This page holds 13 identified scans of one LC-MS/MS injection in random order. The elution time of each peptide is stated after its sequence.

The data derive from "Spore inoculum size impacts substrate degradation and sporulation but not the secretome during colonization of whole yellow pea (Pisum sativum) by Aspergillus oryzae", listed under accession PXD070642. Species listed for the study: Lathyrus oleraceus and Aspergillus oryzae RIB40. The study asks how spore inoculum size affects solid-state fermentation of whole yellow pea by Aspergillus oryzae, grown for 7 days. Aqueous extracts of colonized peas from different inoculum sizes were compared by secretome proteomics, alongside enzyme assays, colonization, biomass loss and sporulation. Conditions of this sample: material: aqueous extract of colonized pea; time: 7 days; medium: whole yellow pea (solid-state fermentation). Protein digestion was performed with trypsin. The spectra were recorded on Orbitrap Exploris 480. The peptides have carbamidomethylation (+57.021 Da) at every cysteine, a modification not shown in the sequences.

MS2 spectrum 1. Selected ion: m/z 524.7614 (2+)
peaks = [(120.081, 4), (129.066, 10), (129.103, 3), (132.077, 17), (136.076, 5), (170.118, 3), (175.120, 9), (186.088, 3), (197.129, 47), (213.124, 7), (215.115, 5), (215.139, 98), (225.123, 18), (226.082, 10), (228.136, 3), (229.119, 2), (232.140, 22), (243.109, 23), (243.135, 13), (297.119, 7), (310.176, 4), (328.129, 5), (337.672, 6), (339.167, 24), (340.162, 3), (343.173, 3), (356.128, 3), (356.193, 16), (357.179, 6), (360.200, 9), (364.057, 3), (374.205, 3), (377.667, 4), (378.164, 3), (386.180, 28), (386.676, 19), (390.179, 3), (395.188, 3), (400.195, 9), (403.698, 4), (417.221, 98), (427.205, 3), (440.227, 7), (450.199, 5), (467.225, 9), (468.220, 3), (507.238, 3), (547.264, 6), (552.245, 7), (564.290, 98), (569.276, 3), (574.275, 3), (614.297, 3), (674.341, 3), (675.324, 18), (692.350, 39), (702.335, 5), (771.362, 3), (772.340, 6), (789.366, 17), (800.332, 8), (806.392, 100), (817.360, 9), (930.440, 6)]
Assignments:
imm F: 120.081
y1: 175.120
GQ internal: 186.088
y2-NH3: 215.115
a2: 215.139
b2-H2O: 225.123
IN internal: 228.136
y2: 232.140
NQ internal: 243.109
b2: 243.135
b3-H2O: 339.167
y3-NH3: 343.173
INQ internal: 356.193
b3: 357.179
y3: 360.200
NQF internal: 390.179
y7-NH3²⁺: 395.188
y4-NH3: 400.195
y7²⁺: 403.698
y4: 417.221
b4-H2O: 467.225
y5-NH3: 547.264
y5: 564.290
b5-H2O: 614.297
y6-NH3: 675.324
y6: 692.350
y7-NH3: 789.366
y7: 806.392
Suggested sequence: EINQFGQGR (0.99)
Retention time: 26.2 min

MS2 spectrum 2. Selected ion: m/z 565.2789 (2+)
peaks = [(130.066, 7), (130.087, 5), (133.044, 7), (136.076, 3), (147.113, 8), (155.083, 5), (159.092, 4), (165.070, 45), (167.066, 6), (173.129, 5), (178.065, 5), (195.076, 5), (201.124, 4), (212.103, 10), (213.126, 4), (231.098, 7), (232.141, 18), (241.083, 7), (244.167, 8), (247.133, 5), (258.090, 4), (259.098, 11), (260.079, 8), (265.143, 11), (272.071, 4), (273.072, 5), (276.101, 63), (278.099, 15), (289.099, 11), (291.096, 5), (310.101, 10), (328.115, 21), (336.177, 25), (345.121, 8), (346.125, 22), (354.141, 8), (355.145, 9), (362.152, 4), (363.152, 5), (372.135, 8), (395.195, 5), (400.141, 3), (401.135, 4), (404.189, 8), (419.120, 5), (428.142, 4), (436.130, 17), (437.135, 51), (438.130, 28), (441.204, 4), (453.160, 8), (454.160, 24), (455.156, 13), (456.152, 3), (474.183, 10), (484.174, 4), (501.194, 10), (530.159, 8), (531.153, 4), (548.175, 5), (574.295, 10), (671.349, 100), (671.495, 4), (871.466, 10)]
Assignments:
a2: 231.098
y2: 232.141
b2-H2O: 241.083
b3-H2O: 328.115
y7²⁺: 336.177
b3: 346.125
y4: 404.189
y6: 574.295
y7: 671.349
y9: 871.466
Suggested sequence: EESLPGIGDGR (0.99)
Retention time: 40.1 min

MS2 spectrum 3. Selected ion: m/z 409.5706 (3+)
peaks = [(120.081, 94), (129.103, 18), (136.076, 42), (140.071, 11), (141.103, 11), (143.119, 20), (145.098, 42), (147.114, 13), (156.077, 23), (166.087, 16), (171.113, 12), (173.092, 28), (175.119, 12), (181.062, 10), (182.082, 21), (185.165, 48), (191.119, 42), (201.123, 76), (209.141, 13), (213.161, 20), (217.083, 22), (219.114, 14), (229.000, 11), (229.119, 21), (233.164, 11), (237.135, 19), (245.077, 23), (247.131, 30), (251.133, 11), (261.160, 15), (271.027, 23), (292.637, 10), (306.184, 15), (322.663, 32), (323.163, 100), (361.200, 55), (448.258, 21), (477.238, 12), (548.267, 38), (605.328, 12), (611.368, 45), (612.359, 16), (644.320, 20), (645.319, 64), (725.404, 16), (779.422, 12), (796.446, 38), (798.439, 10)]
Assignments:
imm F: 120.081
y1-H2O: 129.103
y1: 147.114
a2: 191.119
b2: 219.114
y5²⁺: 306.184
y8²⁺: 448.258
y5: 611.368
y6: 725.404
y7-NH3: 779.422
y7: 796.446
Suggested sequence: AFIVANPNRPK (0.99)
Retention time: 31.7 min

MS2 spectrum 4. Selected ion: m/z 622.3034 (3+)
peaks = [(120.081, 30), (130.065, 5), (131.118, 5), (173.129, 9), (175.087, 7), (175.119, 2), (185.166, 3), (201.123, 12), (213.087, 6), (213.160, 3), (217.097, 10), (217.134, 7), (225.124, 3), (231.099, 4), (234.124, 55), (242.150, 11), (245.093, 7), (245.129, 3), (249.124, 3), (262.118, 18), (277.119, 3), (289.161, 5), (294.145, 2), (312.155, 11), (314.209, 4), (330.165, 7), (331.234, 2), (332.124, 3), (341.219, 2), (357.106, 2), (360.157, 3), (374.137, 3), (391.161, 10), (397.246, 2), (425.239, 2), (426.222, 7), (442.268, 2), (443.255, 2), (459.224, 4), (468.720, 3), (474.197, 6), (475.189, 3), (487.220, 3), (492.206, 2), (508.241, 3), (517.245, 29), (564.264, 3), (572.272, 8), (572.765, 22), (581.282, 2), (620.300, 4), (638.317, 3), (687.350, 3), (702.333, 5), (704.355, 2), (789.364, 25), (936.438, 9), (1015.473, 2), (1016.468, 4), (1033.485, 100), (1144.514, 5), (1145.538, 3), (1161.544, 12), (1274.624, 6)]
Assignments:
imm F: 120.081
TV-CO internal: 173.129
y1: 175.119
VL-CO internal: 185.166
TV internal: 201.123
ET-H2O internal: 213.087
VL internal: 213.160
PF-CO internal: 217.134
ET internal: 231.099
a2: 234.124
LQ internal: 242.150
b2-NH3: 245.093
PF internal: 245.129
FE-CO internal: 249.124
b2: 262.118
FE internal: 277.119
y2: 289.161
ETV-H2O internal: 312.155
TVL internal: 314.209
ETV internal: 330.165
VLQ internal: 341.219
b3-NH3: 374.137
b3: 391.161
y3: 426.222
TVLQ internal: 442.268
y7²⁺: 468.720
b4-H2O: 474.197
b4: 492.206
y8-H2O²⁺: 508.241
y8²⁺: 517.245
y9-H2O²⁺: 572.272
y9-NH3²⁺: 572.765
y9²⁺: 581.282
y11²⁺: 687.350
y5: 702.333
b6: 704.355
y6: 789.364
y7: 936.438
y8-H2O: 1015.473
y8-NH3: 1016.468
y8: 1033.485
y9-NH3: 1144.514
y9: 1161.544
y10: 1274.624
Suggested sequence: NFETVLQPFSEFHNR (0.99)
Retention time: 68.6 min

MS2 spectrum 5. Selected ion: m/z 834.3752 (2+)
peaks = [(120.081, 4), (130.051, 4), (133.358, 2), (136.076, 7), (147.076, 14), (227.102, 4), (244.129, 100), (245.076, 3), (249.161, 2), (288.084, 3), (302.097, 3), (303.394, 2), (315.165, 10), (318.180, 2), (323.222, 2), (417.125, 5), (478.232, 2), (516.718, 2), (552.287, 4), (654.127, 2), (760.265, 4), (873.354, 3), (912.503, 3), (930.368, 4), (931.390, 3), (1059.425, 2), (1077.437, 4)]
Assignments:
imm F: 120.081
y1-NH3: 130.051
imm Y: 136.076
y1: 147.076
y2-NH3: 227.102
y2: 244.129
DE internal: 245.076
b3: 288.084
GDE internal: 302.097
y3: 315.165
LGF internal: 318.180
b4: 417.125
y4: 478.232
b7: 760.265
b8: 873.354
b9: 930.368
b10-H2O: 1059.425
b10: 1077.437
Suggested sequence: DGDEVDELGFIYAPQ (0.99)
Retention time: 78.6 min

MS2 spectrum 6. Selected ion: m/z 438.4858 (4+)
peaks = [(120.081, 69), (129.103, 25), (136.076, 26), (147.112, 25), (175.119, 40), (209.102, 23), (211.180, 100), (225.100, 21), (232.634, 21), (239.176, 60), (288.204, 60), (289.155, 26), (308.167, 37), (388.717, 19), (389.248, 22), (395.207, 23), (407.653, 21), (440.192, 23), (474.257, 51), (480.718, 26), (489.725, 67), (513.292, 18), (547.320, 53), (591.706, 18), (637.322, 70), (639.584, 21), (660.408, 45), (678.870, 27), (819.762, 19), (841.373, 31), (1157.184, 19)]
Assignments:
imm F: 120.081
y1: 175.119
AH internal: 209.102
HS internal: 225.100
y2: 288.204
b3: 308.167
y3: 389.248
b4: 395.207
b9-H2O²⁺: 480.718
b9²⁺: 489.725
y9²⁺: 513.292
y5: 547.320
y6: 660.408
y12²⁺: 678.870
b8: 841.373
Suggested sequence: VAHSPSFDHLIGTTLR (0.99)
Retention time: 51.5 min

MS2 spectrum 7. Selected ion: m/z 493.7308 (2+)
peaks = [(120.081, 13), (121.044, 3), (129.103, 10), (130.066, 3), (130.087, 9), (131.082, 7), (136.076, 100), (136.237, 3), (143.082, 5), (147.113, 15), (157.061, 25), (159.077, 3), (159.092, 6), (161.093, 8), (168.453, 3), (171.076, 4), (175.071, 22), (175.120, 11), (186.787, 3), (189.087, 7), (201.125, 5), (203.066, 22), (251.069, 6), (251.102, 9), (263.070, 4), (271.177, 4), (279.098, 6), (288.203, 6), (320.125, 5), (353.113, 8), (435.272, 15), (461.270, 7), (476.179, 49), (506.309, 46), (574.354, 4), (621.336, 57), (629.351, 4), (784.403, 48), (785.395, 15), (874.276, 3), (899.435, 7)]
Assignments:
imm F: 120.081
imm Y: 136.076
a2: 175.071
y1: 175.120
b2: 203.066
DY-CO internal: 251.102
y2-NH3: 271.177
DY internal: 279.098
y2: 288.203
y3: 435.272
y4: 506.309
y5: 621.336
y6: 784.403
y7: 899.435
Suggested sequence: SDYDAFIR (0.99)
Retention time: 47.0 min

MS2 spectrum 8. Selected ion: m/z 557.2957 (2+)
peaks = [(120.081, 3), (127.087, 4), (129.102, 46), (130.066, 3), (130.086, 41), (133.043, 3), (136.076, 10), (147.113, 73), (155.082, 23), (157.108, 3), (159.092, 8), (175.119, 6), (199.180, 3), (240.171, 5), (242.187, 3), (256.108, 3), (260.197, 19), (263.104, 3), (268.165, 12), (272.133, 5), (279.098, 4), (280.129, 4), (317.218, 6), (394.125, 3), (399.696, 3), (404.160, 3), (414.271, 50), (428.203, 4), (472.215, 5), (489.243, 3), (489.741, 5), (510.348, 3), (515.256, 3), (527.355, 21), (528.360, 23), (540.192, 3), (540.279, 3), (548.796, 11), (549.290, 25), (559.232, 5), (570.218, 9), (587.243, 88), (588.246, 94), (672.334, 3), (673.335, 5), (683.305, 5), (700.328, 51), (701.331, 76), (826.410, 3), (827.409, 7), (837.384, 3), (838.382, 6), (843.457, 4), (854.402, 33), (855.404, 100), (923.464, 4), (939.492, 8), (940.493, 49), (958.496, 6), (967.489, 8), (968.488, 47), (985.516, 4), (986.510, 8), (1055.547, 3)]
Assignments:
PG-CO internal: 127.087
y1-H2O: 129.102
y1-NH3: 130.086
y1: 147.113
PG internal: 155.082
y2-H2O: 242.187
y2: 260.197
LPG internal: 268.165
b2: 272.133
y3: 317.218
y4: 414.271
b4: 472.215
y5: 527.355
b5-NH3: 570.218
b5: 587.243
a6: 672.334
b6-NH3: 683.305
b6: 700.328
a8: 826.410
b8: 854.402
a9: 939.492
b9: 967.489
Suggested sequence: RDAEDLPGLK (0.99)
Retention time: 33.3 min

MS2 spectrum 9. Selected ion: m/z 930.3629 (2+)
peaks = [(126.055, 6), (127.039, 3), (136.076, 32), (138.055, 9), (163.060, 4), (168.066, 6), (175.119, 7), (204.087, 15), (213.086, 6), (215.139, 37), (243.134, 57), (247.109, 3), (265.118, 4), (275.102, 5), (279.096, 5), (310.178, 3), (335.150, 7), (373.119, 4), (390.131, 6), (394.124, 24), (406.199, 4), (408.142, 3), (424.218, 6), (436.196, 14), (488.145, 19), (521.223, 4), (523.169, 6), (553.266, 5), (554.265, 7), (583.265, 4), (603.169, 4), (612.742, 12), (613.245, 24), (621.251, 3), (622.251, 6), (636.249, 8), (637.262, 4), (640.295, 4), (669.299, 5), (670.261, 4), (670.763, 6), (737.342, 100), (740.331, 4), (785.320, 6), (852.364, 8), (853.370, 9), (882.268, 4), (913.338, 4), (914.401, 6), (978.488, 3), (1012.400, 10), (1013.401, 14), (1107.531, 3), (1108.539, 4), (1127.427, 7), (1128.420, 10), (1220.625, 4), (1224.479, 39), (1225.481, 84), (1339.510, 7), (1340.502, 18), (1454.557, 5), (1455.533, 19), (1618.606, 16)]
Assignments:
imm Y: 136.076
y1: 175.119
DP internal: 213.086
a2: 215.139
b2: 243.134
YD internal: 279.096
y2: 335.150
PDC internal: 373.119
EYD-H2O internal: 390.131
YDD internal: 394.124
b3: 406.199
EYD internal: 408.142
y3: 436.196
DPDC internal: 488.145
b4: 521.223
EYDD internal: 523.169
y4: 583.265
y10²⁺: 612.742
b5: 636.249
y5: 640.295
y11²⁺: 670.261
y11²⁺+i: 670.763
y6: 737.342
y7: 852.364
y7+i: 853.370
y8: 1012.400
y9: 1127.427
y10: 1224.479
y11: 1339.510
y12: 1454.557
Suggested sequence: IEYDDPDCDPGFTCR (0.99)
Retention time: 43.9 min

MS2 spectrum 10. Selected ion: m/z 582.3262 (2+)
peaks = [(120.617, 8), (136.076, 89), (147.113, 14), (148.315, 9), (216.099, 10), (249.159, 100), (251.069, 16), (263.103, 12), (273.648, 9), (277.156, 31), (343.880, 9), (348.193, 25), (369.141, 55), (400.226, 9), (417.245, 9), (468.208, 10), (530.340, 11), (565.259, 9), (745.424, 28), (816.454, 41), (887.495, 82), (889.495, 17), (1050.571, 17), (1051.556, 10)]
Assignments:
imm Y: 136.076
y1: 147.113
SQ internal: 216.099
a2: 249.159
b2: 277.156
b3: 348.193
y4-NH3: 400.226
y4: 417.245
y5: 530.340
y7: 745.424
y8: 816.454
y9: 887.495
y10: 1050.571
Suggested sequence: LYAASQLQAAK (0.99)
Retention time: 35.0 min

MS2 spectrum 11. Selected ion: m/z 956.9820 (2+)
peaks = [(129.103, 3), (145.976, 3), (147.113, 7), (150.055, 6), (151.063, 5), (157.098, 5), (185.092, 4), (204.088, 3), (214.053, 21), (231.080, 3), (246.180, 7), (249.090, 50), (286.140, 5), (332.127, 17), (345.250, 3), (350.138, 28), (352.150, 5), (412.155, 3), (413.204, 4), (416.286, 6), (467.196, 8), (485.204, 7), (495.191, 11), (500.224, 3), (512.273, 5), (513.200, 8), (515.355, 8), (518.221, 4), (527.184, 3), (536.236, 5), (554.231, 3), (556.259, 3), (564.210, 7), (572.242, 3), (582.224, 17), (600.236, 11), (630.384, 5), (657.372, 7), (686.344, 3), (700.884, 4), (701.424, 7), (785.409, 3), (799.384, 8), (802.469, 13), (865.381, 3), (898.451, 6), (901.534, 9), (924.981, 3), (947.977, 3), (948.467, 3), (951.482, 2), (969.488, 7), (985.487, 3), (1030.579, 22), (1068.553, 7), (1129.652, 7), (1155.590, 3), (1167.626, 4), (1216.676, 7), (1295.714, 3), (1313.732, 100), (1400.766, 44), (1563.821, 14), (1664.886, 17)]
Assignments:
y1-H2O: 129.103
y1: 147.113
b2-CH4SO: 185.092
b2-H2O: 231.080
y2: 246.180
b2: 249.090
b3-CH4SO: 286.140
b3-H2O: 332.127
y3: 345.250
b3: 350.138
TYS internal: 352.150
M(ox)TY internal: 412.155
PSVE internal: 413.204
y4: 416.286
a4: 485.204
b4-H2O: 495.191
PSVEV internal: 512.273
b4: 513.200
y5: 515.355
b5-CH4SO: 536.236
a5: 572.242
b5-H2O: 582.224
b5: 600.236
y6: 630.384
y13²⁺: 657.372
y14²⁺: 700.884
y7: 701.424
y8: 802.469
b8-H2O: 865.381
y9: 901.534
precursor-CH4SO²⁺: 924.981
precursor-H2O²⁺: 947.977
precursor-NH3²⁺: 948.467
y10: 1030.579
y11: 1129.652
y12: 1216.676
y13-H2O: 1295.714
y13: 1313.732
y14: 1400.766
y15: 1563.821
y16: 1664.886
Suggested sequence: TM(ox)TYSPSVEVTADVAVVK (0.99)
Retention time: 55.7 min

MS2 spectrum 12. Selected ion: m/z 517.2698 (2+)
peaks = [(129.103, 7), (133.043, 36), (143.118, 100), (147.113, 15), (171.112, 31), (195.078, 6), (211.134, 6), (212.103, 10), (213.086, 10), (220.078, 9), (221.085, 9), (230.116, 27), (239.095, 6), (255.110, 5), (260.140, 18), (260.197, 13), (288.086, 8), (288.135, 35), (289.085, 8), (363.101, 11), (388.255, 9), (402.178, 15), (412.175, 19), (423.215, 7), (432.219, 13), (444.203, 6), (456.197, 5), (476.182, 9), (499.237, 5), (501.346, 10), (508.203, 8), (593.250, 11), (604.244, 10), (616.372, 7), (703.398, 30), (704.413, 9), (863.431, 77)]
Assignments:
y1-H2O: 129.103
imm C(cam): 133.043
a2: 143.118
y1: 147.113
b2: 171.112
y2: 260.197
b4: 402.178
y8-H2O²⁺: 423.215
y8²⁺: 432.219
b6: 604.244
y8: 863.431
Suggested sequence: AVACSDVALK (0.95)
Retention time: 34.7 min

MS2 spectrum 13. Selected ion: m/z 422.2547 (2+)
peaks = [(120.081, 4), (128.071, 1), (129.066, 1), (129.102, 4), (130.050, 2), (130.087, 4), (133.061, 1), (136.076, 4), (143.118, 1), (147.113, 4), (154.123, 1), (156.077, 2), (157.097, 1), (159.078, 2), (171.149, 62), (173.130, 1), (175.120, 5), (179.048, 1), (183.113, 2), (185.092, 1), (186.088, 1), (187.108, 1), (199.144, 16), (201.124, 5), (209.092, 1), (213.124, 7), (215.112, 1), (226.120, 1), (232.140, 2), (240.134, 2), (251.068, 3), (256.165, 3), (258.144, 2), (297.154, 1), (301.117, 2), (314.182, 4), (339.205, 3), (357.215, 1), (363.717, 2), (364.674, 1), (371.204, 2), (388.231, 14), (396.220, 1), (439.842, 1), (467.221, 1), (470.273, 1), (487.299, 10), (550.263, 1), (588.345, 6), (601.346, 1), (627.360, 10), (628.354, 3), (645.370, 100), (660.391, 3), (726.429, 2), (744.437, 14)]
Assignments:
VG-CO internal: 129.102
VG internal: 157.097
GT internal: 159.078
a2: 171.149
TV-CO internal: 173.130
y1: 175.120
TV-H2O internal: 183.113
b2: 199.144
TV internal: 201.124
y2-NH3: 215.112
y2: 232.140
VGT-H2O internal: 240.134
b3: 256.165
VGT internal: 258.144
y3-NH3: 314.182
b4-H2O: 339.205
b4: 357.215
y8-H2O²⁺: 363.717
y4-NH3: 371.204
y4: 388.231
y5-NH3: 470.273
y5: 487.299
y6: 588.345
y7-H2O: 627.360
y7: 645.370
y8-H2O: 726.429
y8: 744.437
Suggested sequence: VVGTVGVGR (0.99)
Retention time: 25.0 min